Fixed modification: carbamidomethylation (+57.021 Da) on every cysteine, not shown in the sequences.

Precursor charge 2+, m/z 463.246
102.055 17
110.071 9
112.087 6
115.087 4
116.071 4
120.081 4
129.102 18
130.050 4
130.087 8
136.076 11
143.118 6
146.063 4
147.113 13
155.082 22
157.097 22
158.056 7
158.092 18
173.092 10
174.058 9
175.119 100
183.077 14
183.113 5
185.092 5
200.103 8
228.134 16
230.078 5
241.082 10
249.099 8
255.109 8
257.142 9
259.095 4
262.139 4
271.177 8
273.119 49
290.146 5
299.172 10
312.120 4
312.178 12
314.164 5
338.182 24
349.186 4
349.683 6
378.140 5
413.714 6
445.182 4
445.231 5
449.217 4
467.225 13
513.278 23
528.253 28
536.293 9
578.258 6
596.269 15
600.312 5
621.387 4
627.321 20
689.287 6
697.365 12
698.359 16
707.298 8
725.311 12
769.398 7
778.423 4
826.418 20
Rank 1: VGAAVSEHR
Conf.: 0.99
Other candidates: none close
Mods: none
Molecular formula: C38H64N14O13
Theoretical neutral mass: 924.4777 Da
Share of listed intensity explained: 47%
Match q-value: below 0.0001
Source protein: Arylsulfatase D (ARSD, P51689)
Position in protein: 544-552
Protein's organism: Homo sapiens
Precursor neutral mass: 924.477 Da
Residues the ladder does not order: S6-E7
Fragment annotation: 175.119: y1 | 312.178: y2 | 528.253: y4 | 627.321: y5 | 314.164: y5^2+ | 698.359: y6 | 349.683: y6^2+ | 769.398: y7 | 826.418: y8 | 413.714: y8^2+ | 157.097: b2 | 228.134: b3 | 299.172: b4 | 158.092: y1-NH3 | 129.102: a2 | 271.177: a4 | 200.103: GAA internal | 102.055: immonium E | 110.071: immonium H | 112.087: immonium R-NH3

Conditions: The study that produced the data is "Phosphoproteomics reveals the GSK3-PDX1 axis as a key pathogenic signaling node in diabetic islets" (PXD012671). The study covers Homo sapiens and Mus musculus. The proteins were cleaved with trypsin. Peptides were fragmented with HCD and the spectra were recorded on Q Exactive.